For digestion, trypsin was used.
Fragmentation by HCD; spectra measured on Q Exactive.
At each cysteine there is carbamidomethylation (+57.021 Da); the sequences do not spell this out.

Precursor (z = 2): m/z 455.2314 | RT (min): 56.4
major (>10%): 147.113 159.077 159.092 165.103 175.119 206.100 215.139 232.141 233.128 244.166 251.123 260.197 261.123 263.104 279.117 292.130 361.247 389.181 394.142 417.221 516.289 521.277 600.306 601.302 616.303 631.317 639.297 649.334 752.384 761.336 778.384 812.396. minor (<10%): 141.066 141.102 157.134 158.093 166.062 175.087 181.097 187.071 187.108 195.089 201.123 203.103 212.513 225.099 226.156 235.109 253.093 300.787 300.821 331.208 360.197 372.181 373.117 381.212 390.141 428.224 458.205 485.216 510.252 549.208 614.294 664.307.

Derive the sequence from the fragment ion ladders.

The neutral mass of the precursor (m/z 455.2314, 2+) is 908.448 Da.

y ions read from the C-terminal end; the starting point is water plus a proton (19.018):
y1 147.113: +128.095 = K
y2 260.197: +113.084 = L/I
y3 361.247: +101.050 = T
y4 521.277: +160.030 = C(+57.02)
y5 649.334: +128.057 = Q
y6 812.396: +163.062 = Y
From the last y ion to the intact peptide (MH+): 97.06 = P

b series, N-terminal end first, starting from the mass of a proton (1.007):
b2 261.123: +260.116 = possibly L/I + M(+15.99), or P + Y
b3 389.181: +128.058 = Q
b4 549.208: +160.027 = C(+57.02)
Spacing between the final b ion and MH+ minus water: 342.24 = a stretch of undetermined residues

Matched peptide: PYQCTLK. Calculated mass: 908.443 Da. Caveat: nothing in these steps tells L from I.

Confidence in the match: high
Annotation: 812.396 (y6), 631.317 (y5-H2O), 233.128 (a2), 147.113 (y1), 649.334 (y5), 521.277 (y4), 261.123 (b2), 389.181 (b3), 260.197 (y2), 361.247 (y3), 549.208 (b4)